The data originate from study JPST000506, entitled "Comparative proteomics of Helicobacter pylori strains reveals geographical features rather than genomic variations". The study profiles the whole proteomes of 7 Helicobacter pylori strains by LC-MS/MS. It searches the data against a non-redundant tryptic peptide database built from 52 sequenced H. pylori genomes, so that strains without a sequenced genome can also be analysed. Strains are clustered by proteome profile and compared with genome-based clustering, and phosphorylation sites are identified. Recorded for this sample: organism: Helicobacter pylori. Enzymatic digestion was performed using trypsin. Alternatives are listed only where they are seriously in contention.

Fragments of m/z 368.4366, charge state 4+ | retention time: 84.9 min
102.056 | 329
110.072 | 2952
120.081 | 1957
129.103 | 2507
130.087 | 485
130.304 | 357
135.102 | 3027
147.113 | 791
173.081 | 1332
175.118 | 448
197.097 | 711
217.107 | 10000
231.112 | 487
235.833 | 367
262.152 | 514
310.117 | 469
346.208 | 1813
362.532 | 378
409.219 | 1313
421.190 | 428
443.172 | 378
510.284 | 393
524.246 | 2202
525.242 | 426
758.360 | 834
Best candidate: KDGHFKPHDFSR
How sure: 0.90
Formula: C66H95N21O18
Monoisotopic mass: 1469.7164 Da
Mass error: +0.6 ppm
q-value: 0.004
Termini: one end was not made by the enzyme
Peak labels:
110.07	H immonium
120.08	F immonium
175.12	y1
262.15	y2
310.12	int. DGH
409.22	y3
421.19	b4-NH3
510.28	int. HFKP
524.25	y4
758.36	y6